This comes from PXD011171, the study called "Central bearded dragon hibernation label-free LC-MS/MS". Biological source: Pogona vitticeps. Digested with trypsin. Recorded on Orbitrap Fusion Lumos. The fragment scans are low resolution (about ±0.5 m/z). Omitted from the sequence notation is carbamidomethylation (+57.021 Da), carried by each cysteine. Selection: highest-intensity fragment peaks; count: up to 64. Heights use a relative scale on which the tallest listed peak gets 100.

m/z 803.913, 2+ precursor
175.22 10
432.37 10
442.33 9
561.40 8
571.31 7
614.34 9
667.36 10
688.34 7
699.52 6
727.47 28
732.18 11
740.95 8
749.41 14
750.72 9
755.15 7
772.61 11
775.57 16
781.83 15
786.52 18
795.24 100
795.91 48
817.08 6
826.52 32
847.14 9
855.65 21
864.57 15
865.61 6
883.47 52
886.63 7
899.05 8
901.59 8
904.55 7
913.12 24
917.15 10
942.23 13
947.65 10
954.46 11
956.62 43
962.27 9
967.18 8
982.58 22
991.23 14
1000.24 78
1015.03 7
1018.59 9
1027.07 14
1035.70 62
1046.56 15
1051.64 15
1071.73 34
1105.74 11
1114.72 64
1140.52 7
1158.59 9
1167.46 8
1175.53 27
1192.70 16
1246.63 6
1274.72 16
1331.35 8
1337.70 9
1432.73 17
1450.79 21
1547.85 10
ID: RIGIFSENEEVTGR
Confidence: near certain
Molecular formula: C68H111N21O24 | Monoisotopic mass: 1605.8111 Da | Matched intensity: 23% | Cleavages seen: 8 of 13 | Protein: Calcium-transporting ATPase (ATP2A1, A0ABM5GSL3) | Precursor neutral mass: 1605.811 Da | Order not shown by the fragments: G3-I4, F5-E9
Explained peaks:
- 175.22: y1
- 432.37: y4
- 561.40: y5
- 688.34: b12^2
- 795.24: prec-18^2
- 1018.59: a9
- 1046.56: b9
- 1158.59: b10-17
- 1167.46: y10
- 1175.53: b10
- 1246.63: a11
- 1274.72: b11
- 1337.70: y12
- 1432.73: b13
- 1450.79: y13